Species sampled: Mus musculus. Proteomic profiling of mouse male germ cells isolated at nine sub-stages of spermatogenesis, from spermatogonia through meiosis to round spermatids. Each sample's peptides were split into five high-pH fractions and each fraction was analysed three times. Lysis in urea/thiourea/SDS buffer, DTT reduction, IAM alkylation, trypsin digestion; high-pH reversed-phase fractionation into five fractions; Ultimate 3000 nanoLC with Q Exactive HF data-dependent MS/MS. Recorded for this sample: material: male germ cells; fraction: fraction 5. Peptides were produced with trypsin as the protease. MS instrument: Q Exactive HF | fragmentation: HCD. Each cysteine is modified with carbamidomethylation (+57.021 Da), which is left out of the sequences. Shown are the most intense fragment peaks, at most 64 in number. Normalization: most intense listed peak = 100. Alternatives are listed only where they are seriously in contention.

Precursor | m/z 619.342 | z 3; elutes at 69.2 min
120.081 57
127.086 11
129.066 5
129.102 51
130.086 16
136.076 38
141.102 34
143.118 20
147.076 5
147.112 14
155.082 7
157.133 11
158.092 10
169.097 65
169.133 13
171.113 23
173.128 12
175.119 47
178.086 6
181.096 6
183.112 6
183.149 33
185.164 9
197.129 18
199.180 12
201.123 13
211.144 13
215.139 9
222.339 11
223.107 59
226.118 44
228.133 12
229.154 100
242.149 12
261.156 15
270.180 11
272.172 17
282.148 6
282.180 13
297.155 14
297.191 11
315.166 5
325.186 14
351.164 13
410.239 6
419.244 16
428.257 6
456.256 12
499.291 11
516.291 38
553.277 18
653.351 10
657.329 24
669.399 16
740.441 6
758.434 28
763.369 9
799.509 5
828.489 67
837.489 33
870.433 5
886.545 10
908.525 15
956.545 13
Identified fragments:
* 175.12 = y1 +R
* 428.26 = y4 +GPV
* 499.29 = y5 +A
* 669.40 = y7 +GL
* 740.44 = y8 +A
* 837.49 = y9 +P
* 419.24 = y9^2+
* 908.53 = y10 +A
* 171.11 = b2 +GI
* 158.09 = y1-NH3
* 143.12 = a2
Putative peptide: GIPAGVPMPQAPAGLAGPVR
Posterior probability: 90%
Other contenders: -
Molecular formula: C83H138N24O22S; Organism: Mus musculus; Observed mass: 1855.004 Da